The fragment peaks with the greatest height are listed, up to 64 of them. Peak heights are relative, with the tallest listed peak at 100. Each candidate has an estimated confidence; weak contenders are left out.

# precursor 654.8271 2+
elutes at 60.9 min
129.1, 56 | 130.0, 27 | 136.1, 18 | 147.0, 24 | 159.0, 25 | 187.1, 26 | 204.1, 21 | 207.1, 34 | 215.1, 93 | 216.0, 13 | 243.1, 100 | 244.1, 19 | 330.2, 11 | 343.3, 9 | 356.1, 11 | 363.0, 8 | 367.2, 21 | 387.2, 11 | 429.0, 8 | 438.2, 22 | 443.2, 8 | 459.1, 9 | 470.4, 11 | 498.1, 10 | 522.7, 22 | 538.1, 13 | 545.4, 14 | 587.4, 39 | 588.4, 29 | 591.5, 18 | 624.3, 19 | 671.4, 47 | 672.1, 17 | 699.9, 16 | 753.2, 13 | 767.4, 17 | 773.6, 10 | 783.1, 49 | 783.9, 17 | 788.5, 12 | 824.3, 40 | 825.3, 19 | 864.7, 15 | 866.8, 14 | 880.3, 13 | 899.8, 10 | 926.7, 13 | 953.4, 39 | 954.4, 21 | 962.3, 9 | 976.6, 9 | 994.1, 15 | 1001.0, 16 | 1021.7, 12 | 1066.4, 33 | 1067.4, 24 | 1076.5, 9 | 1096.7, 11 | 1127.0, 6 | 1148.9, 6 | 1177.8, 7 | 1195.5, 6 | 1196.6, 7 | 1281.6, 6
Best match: LEIEAEWAYGK
Posterior probability: 99%
Could also be: none found
Chemical formula: C61H89N13O19 | Error: -0.1 ppm | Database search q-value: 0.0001 | Order not shown by the fragments: none
Annotated peaks: 129.1 y1-H2O, 136.1 imm(Y), 147.0 y1, 159.0 imm(W), 187.1 y2-NH3, 204.1 y2, 215.1 a2, 243.1 b2, 356.1 b3, 367.2 y3, 438.2 y4, 624.3 y5, 753.2 y6, 824.3 y7, 825.3 y7 isotope, 953.4 y8, 954.4 y8 isotope, 1066.4 y9, 1067.4 y9 isotope, 1195.5 y10

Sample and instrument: Sampled organism(s): Xenopus laevis. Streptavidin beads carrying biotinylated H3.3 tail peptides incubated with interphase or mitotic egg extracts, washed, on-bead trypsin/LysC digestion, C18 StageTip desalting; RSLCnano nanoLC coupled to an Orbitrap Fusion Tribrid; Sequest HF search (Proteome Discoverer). Conditions of this sample: material: egg extract; extract: biotinylated H3.3 N-terminal tail peptide pull-down, streptavidin beads. Protease: trypsin. Method used for fragmentation: HCD. The fragment scans are low resolution (about ±0.5 m/z).